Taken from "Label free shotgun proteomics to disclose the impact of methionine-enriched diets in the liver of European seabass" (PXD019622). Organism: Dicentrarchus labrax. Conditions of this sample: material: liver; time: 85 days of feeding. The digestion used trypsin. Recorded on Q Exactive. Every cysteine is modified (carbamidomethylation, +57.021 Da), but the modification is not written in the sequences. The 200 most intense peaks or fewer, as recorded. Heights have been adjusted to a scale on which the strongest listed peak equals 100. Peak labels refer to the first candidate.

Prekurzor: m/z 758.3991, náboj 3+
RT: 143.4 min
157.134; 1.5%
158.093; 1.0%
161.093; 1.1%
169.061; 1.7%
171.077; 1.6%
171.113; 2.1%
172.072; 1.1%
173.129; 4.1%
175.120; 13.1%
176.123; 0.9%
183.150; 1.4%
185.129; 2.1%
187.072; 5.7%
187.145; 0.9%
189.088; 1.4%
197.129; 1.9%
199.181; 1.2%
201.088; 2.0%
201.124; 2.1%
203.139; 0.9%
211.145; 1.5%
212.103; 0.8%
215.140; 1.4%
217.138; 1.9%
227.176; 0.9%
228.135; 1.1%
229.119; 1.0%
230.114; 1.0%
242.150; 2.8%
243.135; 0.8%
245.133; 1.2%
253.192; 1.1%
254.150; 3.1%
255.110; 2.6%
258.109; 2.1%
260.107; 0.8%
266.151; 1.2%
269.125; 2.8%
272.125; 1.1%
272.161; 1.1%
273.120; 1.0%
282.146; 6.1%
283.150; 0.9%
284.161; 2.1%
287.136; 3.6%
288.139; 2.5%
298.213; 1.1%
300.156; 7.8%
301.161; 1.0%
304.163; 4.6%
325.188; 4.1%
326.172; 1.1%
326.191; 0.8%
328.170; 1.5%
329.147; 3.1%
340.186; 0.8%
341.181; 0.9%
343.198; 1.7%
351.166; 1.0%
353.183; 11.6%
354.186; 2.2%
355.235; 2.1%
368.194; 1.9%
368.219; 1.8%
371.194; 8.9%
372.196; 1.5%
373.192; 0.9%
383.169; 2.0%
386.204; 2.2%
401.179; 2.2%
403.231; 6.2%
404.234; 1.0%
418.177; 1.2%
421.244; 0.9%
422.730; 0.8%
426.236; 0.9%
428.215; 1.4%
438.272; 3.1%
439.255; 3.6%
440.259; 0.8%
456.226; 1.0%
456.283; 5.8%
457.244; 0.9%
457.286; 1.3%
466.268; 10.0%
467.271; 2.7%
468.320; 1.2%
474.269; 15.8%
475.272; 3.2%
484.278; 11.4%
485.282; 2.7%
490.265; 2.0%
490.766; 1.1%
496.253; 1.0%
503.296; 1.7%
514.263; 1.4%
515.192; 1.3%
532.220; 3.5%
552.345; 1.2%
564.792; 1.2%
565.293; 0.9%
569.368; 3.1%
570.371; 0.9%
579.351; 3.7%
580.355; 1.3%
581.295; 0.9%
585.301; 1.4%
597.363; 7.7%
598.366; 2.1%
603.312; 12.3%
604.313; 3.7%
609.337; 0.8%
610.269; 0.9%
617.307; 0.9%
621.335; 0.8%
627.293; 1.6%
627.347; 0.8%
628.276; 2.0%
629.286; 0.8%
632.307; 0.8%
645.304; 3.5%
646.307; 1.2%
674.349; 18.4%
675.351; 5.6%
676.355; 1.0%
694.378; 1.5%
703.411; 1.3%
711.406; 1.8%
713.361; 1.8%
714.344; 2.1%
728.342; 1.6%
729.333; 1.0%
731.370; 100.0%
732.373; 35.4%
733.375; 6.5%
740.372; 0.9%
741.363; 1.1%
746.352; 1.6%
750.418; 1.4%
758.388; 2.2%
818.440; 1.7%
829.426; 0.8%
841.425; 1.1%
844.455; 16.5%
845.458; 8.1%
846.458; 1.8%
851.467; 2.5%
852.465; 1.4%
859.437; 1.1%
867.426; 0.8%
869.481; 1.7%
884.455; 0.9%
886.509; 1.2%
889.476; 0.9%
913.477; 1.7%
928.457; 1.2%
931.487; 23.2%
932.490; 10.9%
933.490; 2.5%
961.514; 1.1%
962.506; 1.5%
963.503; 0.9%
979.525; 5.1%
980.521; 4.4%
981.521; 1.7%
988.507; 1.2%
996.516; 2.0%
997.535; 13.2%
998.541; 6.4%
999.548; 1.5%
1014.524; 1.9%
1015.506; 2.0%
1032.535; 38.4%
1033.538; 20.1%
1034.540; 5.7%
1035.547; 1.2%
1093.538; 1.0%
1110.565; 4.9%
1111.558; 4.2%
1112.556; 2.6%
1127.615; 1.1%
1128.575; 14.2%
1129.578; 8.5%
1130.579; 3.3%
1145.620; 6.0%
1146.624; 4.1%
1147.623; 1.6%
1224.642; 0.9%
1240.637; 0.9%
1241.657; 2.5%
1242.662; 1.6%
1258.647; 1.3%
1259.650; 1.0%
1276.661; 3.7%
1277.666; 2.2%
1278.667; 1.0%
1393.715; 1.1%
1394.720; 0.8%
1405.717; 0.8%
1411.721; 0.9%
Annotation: 157.134 is internal LA-CO, 158.093 is y1-NH3, 161.093 is internal TS-CO, 169.061 is b2-H2O, 171.077 is internal TS-H2O, 171.113 is internal GL, 172.072 is internal NG, 173.129 is internal SL-CO, 175.120 is y1, 176.123 is y1 isotope, 185.129 is internal LA, 187.072 is b2, 187.145 is internal IT-CO, 189.088 is internal TS, 197.129 is internal IT-H2O, 199.181 is internal LI-CO, 201.088 is internal AE, 201.124 is internal SL, 212.103 is internal TQ-H2O, 215.140 is internal IT, 217.138 is internal MI-CO, 227.176 is internal LI, 228.135 is internal IN, 229.119 is internal VE, 230.114 is internal TQ, 242.150 is internal GLA, 245.133 is internal MI, 255.110 is internal NGT-H2O, 258.109 is internal GAE, 260.107 is internal QM, 272.125 is internal AEA, 272.161 is a3, 273.120 is internal NGT, 282.146 is b3-H2O, 283.150 is b3-H2O isotope, 287.136 is y2-NH3, 298.213 is internal LAL, 300.156 is b3, 301.161 is b3 isotope, 304.163 is y2, 329.147 is internal GAEA, 343.198 is a4, 353.183 is b4-H2O, 354.186 is b4-H2O isotope, 355.235 is internal GLAL, 371.194 is b4, 372.196 is b4 isotope, 373.192 is internal QMI, 386.204 is y3-NH3, 401.179 is internal NGTQ, 403.231 is y3, 404.234 is y3 isotope, 418.177 is internal GTQM, 422.730 is y8(2+), 456.283 is a5, 457.244 is y4-NH3, 457.286 is a5 isotope, 466.268 is b5-H2O, 467.271 is b5-H2O isotope, 474.269 is y4, 475.272 is y4 isotope, 484.278 is b5, 485.282 is b5 isotope, 569.368 is a6, 570.371 is a6 isotope, 579.351 is b6-H2O, 580.355 is b6-H2O isotope, 585.301 is y5-H2O, 597.363 is b6, 598.366 is b6 isotope, 603.312 is y5, 604.313 is y5 isotope, 674.349 is y6, 675.351 is y6 isotope, 676.355 is y6 2nd isotope, 694.378 is b7-NH3, 711.406 is b7, 713.361 is y7-H2O, 714.344 is y7-NH3, 731.370 is y7, 732.373 is y7 isotope, 733.375 is y7 2nd isotope, 750.418 is b8-H2O, 844.455 is y8, 845.458 is y8 isotope, 846.458 is y8 2nd isotope, 851.467 is b9-H2O, 852.465 is b9-H2O isotope, 869.481 is b9, 913.477 is y9-H2O, 931.487 is y9, 932.490 is y9 isotope, 933.490 is y9 2nd isotope, 979.525 is b10-H2O, 980.521 is b10-H2O isotope, 981.521 is b10-H2O 2nd isotope, 997.535 is b10, 998.541 is b10 isotope, 999.548 is b10 2nd isotope, 1014.524 is y10-H2O, 1015.506 is y10-NH3, 1032.535 is y10, 1033.538 is y10 isotope, 1034.540 is y10 2nd isotope, 1035.547 is y10 3rd isotope, 1110.565 is b11-H2O, 1127.615 is y11-H2O, 1128.575 is b11, 1129.578 is b11 isotope, 1130.579 is b11 2nd isotope, 1145.620 is y11, 1146.624 is y11 isotope, 1147.623 is y11 2nd isotope, 1224.642 is b12-NH3, 1241.657 is b12, 1242.662 is b12 isotope, 1258.647 is y12-H2O, 1259.650 is y12-H2O isotope, 1276.661 is y12, 1277.666 is y12 isotope, 1278.667 is y12 2nd isotope, 1411.721 is b14-H2O
Peptide: EGLALINGTQMITSLGAEAVER (prob. 0.99)
Mods: none | Calculated mass: 2272.1733 Da | Backbone bonds with an ion: 19 of 21 | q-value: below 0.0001 | Protein: Histidine ammonia-lyase (hal, A0A8C4IDN4) | Protein positions: 293-314 | Measured neutral mass: 2272.175 Da